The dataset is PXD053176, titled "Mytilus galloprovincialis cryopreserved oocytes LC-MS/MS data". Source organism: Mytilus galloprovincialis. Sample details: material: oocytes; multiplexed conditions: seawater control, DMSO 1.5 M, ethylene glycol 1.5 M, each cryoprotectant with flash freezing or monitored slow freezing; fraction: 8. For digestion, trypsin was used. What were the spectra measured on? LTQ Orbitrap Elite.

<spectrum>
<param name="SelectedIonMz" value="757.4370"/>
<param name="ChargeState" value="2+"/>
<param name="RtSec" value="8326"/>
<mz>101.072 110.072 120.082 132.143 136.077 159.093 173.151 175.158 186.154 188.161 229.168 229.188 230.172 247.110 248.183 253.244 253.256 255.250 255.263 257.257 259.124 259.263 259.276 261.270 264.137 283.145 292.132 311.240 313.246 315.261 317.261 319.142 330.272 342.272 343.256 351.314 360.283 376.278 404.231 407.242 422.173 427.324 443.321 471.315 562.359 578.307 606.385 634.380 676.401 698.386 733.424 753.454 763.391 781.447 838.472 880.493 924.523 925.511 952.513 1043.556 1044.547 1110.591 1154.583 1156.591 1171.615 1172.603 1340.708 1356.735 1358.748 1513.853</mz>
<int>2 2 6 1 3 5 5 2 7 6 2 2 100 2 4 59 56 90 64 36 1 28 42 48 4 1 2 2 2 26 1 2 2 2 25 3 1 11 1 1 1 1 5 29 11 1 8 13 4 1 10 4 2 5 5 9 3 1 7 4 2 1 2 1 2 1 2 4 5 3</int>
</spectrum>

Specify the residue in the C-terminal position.
Lysine (K).

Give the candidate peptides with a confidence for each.
1) (+229.16)-IQYFGNWK(+229.16) [99%]

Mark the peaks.
376.278 = y1+; 562.359 = y2+; 676.401 = y3+; 733.424 = y4+; 880.493 = y5+; 1043.556 = y6+; 1171.615 = y7+; 343.256 = b1+; 471.315 = b2+; 634.380 = b3+; 781.447 = b4+; 838.472 = b5+; 952.513 = b6+; 1154.583 = y7-NH3+; 315.261 = a1+; 443.321 = a2+; 606.385 = a3+; 753.454 = a4+; 924.523 = a6+; 319.142 = internal-FGN; 101.072 = imm. Q; 120.082 = imm. F; 136.077 = imm. Y; 159.093 = imm. W; 230.172 = intact tag